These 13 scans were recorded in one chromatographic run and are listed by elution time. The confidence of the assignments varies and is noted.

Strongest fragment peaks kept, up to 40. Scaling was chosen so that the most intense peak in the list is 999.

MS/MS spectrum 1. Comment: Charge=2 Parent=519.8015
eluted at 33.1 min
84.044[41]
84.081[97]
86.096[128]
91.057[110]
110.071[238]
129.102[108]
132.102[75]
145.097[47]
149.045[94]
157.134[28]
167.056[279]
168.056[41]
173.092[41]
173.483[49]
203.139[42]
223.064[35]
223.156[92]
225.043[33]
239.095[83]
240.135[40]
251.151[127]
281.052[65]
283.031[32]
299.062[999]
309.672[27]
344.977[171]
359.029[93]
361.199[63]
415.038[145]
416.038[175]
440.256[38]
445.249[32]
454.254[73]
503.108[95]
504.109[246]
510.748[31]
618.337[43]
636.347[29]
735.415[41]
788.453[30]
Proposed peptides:
1) HLQKEVTAI | 99%
Annotation: immonium E-H2O (84.044), immonium K-NH3 (84.081), immonium L/I (86.096), immonium H (110.071), y1 (132.102), y2 (203.139), a2 (223.156), b2 (251.151), b5-H2O^2 (309.672), b3-H2O (361.199), b8-H2O^2 (445.249), b8^2 (454.254), b5-H2O (618.337), b5 (636.347), b6 (735.415), y7 (788.453)

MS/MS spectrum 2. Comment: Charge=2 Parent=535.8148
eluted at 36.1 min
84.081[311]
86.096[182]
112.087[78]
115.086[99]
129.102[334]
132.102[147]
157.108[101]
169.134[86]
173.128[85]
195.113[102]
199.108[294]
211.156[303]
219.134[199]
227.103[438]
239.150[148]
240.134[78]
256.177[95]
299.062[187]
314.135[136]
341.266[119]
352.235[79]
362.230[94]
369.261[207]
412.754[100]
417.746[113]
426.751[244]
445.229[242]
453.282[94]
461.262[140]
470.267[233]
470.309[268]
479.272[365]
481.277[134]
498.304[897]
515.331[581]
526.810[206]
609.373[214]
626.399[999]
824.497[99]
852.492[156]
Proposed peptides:
1) RVLEKPESL | 99%
Annotation: immonium K-NH3 (84.081), immonium L/I (86.096), immonium R-NH3 (112.087), y1 (132.102), internal PE-CO (199.108), y2 (219.134), internal PE (227.103), b2-NH3 (239.150), b2 (256.177), internal PES (314.135), a3 (341.266), b3-NH3 (352.235), b6^2 (362.230), b3 (369.261), b7-H2O^2 (417.746), b7^2 (426.751), y4 (445.229), b8-H2O^2 (461.262), b8^2 (470.267), a4 (470.309), b4-NH3 (481.277), b4 (498.304), prec-H2O^2 (526.810), b5-NH3 (609.373), b5 (626.399), a7 (824.497), b7 (852.492)

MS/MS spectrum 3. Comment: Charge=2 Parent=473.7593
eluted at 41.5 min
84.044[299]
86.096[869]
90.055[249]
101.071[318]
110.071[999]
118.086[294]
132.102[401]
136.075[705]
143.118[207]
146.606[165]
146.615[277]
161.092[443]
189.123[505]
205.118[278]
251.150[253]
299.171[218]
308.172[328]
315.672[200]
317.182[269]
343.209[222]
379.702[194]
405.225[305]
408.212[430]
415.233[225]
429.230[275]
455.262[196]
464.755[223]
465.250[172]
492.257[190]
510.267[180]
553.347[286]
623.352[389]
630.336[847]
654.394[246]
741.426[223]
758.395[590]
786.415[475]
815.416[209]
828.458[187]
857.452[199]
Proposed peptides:
1) HLGPPQQGL | 99%
Annotation: immonium Q-NH3 (84.044), immonium L/I (86.096), immonium Q (101.071), immonium H (110.071), y1 (132.102), y2 (189.123), b2 (251.150), y3-H2O (299.171), b3 (308.172), b6^2 (315.672), y3 (317.182), b7^2 (379.702), b4 (405.225), b8^2 (408.212), prec-H2O^2 (464.755), prec-NH3^2 (465.250), b6 (630.336), b7 (758.395), b8 (815.416)
Probably mixed in: TLHSAIYAA [z=2] - y1 (90.055), y2 (161.092), b5 (510.267), b6 (623.352), b7 (786.415), b8 (857.452)

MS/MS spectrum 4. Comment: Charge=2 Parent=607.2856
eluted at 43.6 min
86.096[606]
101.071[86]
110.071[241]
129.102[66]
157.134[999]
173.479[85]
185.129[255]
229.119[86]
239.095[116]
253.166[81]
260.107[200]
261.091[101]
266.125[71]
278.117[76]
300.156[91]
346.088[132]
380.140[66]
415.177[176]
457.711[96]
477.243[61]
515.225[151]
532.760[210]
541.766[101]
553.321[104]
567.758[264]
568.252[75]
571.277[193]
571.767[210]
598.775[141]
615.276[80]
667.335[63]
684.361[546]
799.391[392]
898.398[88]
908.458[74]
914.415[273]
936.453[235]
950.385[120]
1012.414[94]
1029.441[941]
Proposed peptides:
1) ALDDDIRHQM | 99%
Annotation: immonium L/I (86.096), immonium Q (101.071), immonium H (110.071), a2 (157.134), b2 (185.129), internal LD (229.119), y2-H2O (260.107), y2-NH3 (261.091), internal HQ (266.125), y2 (278.117), b3 (300.156), internal DDD (346.088), y7^2 (457.711), y8^2 (515.225), b9^2 (532.760), y4 (571.277), y9^2 (571.767), prec-NH3^2 (598.775), y5-NH3 (667.335), y5 (684.361), b7 (799.391), a8 (908.458), y7 (914.415), b8 (936.453), y8-NH3 (1012.414), y8 (1029.441)

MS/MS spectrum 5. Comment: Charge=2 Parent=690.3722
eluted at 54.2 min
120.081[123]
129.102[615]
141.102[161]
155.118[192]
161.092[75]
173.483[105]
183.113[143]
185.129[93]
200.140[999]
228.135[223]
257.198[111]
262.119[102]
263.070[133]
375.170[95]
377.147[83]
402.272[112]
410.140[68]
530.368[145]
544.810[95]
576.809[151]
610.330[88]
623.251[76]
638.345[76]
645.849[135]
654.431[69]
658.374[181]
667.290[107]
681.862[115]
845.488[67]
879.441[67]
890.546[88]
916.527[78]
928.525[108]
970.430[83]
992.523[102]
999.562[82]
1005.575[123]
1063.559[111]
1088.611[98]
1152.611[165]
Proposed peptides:
1) NIM(ox)DFNVKKLAA | 99%
Annotation: immonium F (120.081), y2 (161.092), internal LA (185.129), a2 (200.140), b2 (228.135), internal KK (257.198), internal FN (262.119), internal M(ox)D (263.070), b3 (375.170), internal DFN (377.147), y4 (402.272), internal M(ox)DF (410.140), y5 (530.368), y10-CH4SO^2 (544.810), y10^2 (576.809), b10^2 (610.330), b11^2 (645.849), prec-CH4SO^2 (658.374), prec-NH3^2 (681.862), y8 (890.546), y9 (1005.575), y10-CH4SO (1088.611), y10 (1152.611)

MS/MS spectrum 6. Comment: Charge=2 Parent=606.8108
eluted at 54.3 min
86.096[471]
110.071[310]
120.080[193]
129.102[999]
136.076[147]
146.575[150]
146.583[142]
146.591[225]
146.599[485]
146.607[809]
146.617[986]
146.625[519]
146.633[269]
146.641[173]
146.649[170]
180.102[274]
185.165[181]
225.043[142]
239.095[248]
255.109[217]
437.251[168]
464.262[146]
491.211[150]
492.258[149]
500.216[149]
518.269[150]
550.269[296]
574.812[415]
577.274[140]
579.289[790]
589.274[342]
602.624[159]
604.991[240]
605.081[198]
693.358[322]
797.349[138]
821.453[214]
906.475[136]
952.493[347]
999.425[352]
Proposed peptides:
1) IM(ox)MKEFERL | 85%
2) IMM(ox)KEFERL | 10%
The site of the modification is ambiguous.
Annotation under the best match: immonium L/I (86.096), immonium F (120.080), y8-CH4SO^2 (518.269), y8^2 (550.269), prec-CH4SO^2 (574.812), y5 (693.358), y6 (821.453), y7 (952.493)

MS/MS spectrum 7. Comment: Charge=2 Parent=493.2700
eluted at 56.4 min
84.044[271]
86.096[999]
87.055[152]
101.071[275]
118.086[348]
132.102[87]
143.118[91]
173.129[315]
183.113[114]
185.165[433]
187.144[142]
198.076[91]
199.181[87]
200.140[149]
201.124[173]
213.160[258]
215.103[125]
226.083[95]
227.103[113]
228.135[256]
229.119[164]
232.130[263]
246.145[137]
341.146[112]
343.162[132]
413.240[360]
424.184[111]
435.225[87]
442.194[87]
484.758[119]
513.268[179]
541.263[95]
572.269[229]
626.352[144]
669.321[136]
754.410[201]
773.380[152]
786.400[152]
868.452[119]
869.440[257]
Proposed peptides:
1) VIADGGIQNV | 99%
Annotation: immonium Q-NH3 (84.044), immonium L/I (86.096), immonium N (87.055), immonium Q (101.071), y1 (118.086), a2 (185.165), b2 (213.160), y2-NH3 (215.103), internal GGI (228.135), y2 (232.130), y3-NH3 (343.162), prec-NH3^2 (484.758), b6 (513.268), b7 (626.352), b8 (754.410), y8 (773.380), b9 (868.452), y9-NH3 (869.440)

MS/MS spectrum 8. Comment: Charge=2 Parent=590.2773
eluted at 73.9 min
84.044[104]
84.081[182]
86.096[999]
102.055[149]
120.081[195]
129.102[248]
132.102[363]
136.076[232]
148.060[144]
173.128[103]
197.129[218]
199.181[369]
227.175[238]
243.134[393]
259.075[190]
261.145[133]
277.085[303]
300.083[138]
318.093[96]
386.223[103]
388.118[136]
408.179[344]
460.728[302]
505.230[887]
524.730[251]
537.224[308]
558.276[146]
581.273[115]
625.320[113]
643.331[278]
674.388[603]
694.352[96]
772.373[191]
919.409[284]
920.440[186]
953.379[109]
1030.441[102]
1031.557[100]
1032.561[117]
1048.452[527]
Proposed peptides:
1) ILDDSVEM(ox)EI | 99%
Annotation: immonium E-H2O (84.044), immonium L/I (86.096), immonium E (102.055), y1 (132.102), a2 (199.181), b2 (227.175), y2-H2O (243.134), internal EM(ox)-H2O (259.075), y2 (261.145), internal EM(ox) (277.085), internal DDS-H2O (300.083), internal DDS (318.093), y3 (408.179), y4 (537.224), prec-CH4SO^2 (558.276), prec-H2O^2 (581.273), b6-H2O (625.320), b6 (643.331), b7 (772.373), b8 (919.409), y8 (953.379), b9-H2O (1030.441), b9 (1048.452)

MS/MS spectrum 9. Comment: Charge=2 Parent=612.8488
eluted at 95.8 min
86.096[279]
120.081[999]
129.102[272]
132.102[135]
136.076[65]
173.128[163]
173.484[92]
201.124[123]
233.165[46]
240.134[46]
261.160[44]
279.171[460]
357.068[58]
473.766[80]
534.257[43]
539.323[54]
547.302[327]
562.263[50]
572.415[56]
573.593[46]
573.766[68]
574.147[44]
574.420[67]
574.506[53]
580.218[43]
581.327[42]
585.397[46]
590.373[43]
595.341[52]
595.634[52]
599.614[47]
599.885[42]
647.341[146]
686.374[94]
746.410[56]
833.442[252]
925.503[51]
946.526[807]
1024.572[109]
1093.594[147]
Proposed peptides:
1) SLVKEEFLFL | 99%
Annotation: immonium L/I (86.096), immonium F (120.081), y1 (132.102), a2 (173.128), b2 (201.124), y2-H2O (261.160), y2 (279.171), b8^2 (473.766), internal KEEF (534.257), y4 (539.323), b9^2 (547.302), b6 (686.374), b7 (833.442), y7 (925.503), b8 (946.526), y8 (1024.572), b9 (1093.594)

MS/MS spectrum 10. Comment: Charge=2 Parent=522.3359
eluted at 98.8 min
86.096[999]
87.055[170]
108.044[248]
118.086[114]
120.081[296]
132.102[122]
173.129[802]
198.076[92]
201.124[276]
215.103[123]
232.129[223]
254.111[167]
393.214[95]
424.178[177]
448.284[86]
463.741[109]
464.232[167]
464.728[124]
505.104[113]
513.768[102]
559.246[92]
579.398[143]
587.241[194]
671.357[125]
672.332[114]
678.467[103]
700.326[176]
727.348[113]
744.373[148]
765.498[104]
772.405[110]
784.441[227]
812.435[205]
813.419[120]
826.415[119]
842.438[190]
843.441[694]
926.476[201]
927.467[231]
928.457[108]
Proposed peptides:
1) RLPLVVSFI | 99%
Annotation: immonium L/I (86.096), immonium F (120.081), y1 (132.102), b5 (579.398), b6 (678.467), b7 (765.498)

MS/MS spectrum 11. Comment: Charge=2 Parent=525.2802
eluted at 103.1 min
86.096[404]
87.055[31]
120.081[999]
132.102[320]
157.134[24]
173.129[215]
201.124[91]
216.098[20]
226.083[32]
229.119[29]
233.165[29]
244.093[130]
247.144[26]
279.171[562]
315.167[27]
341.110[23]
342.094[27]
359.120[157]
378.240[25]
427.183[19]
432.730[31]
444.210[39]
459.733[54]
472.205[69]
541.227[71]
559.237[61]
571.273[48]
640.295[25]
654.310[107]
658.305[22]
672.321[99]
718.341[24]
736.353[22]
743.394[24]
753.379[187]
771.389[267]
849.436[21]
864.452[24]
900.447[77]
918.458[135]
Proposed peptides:
1) SINEDLVFL | 99%
Annotation: immonium L/I (86.096), immonium N (87.055), immonium F (120.081), y1 (132.102), a2 (173.129), b2 (201.124), internal NE-CO (216.098), internal NE-H2O (226.083), internal DL (229.119), internal NE (244.093), internal VF (247.144), y2 (279.171), b3 (315.167), internal NED-H2O (341.110), internal NED (359.120), y3 (378.240), b4-NH3 (427.183), b4 (444.210), internal INED (472.205), b5-H2O (541.227), b5 (559.237), b6-H2O (654.310), b6 (672.321), a7 (743.394), b7-H2O (753.379), b7 (771.389), y7 (849.436), b8-H2O (900.447), b8 (918.458)

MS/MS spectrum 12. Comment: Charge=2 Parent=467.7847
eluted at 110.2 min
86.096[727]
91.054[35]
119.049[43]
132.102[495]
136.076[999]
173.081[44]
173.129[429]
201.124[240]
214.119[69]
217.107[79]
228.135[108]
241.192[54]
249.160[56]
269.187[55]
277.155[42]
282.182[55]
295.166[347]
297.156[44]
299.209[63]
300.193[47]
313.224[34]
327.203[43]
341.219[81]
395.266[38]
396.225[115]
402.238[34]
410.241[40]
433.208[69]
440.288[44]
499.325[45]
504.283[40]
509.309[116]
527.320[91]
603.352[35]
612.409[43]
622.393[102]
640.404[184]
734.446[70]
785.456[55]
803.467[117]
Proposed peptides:
1) SLVGGLLYL | 95%
Annotation: immonium L/I (86.096), y1 (132.102), immonium Y (136.076), a2 (173.129), b2 (201.124), internal VGG (214.119), internal GGL (228.135), y2-H2O (277.155), b3-H2O (282.182), y2 (295.166), b3 (300.193), internal LVGG (327.203), internal GGLL (341.219), b5-H2O (396.225), a6 (499.325), b6-H2O (509.309), b6 (527.320), a7 (612.409), b7-H2O (622.393), b7 (640.404), y7 (734.446), b8-H2O (785.456), b8 (803.467)

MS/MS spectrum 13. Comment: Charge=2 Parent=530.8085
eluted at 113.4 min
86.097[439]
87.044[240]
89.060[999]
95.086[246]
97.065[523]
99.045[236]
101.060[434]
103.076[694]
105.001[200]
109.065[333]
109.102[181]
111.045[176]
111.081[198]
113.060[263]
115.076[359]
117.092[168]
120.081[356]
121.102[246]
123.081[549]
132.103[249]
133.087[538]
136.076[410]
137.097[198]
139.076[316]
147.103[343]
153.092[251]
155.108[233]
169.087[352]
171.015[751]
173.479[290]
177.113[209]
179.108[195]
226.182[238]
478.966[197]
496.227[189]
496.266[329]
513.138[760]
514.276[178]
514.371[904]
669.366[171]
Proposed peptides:
1) (pyro)-QLYPIAIFI | 45%
Annotation: immonium L/I (86.097), immonium F (120.081), y1 (132.103), immonium Y (136.076), b6 (669.366)

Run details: This sample is of Homo sapiens origin. Sample details: run type: fraction series; strain: SK-N-MC expressing HLA-A*02:01; material: cells; health: Ewing sarcoma; treatment: interferon gamma; dose: 100 IU/mL; time: 24 h; extract: HLA class I peptides (bb7.2 immunoprecipitation); fraction: 4. Enzyme field: none; sample not digested. MS/MS on Orbitrap Fusion, fragmentation by HCD.